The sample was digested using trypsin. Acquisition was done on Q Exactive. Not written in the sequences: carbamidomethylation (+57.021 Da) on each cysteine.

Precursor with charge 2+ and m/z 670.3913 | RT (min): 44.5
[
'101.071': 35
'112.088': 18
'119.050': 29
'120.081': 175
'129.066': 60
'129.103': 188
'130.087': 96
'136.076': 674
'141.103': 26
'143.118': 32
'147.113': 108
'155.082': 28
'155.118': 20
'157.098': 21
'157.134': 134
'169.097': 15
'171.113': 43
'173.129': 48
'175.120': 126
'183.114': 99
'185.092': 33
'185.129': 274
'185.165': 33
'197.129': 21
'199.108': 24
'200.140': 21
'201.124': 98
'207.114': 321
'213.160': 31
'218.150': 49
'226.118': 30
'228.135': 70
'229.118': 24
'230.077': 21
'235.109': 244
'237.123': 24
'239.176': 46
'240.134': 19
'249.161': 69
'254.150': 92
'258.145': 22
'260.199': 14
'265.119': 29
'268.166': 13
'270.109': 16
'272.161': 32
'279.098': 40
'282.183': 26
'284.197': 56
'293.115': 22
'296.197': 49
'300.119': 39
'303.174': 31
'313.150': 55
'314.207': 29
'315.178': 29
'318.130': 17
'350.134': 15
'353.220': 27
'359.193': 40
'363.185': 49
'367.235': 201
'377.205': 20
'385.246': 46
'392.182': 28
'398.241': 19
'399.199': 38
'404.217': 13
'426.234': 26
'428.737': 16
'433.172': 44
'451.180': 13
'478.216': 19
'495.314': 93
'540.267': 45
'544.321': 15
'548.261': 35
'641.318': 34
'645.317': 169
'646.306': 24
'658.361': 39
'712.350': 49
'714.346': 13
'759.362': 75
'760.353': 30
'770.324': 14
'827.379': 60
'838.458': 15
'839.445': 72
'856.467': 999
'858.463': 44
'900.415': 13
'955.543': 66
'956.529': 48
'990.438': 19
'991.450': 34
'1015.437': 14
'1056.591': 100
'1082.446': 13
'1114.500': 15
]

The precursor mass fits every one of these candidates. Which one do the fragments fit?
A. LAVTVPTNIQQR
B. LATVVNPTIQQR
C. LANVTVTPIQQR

(A)
Ion matches (b and y): 11 for A, 8 for B and 5 for C.

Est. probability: 99%
Marked peaks: y1 (175.120); y2 (303.174); y4 (544.321); y5 (658.361); y7 (856.467); y7^2+ (428.737); y8 (955.543); y9 (1056.591); b2 (185.129); b3 (284.197); b4 (385.246); y7-H2O (838.458); y7-NH3 (839.445); b4-H2O (367.235); a2 (157.134); internal AVT-H2O (254.150); internal AVT (272.161); internal PTN (313.150); internal PTNI (426.234); imm(Q) (101.071); imm(R-NH3) (112.088)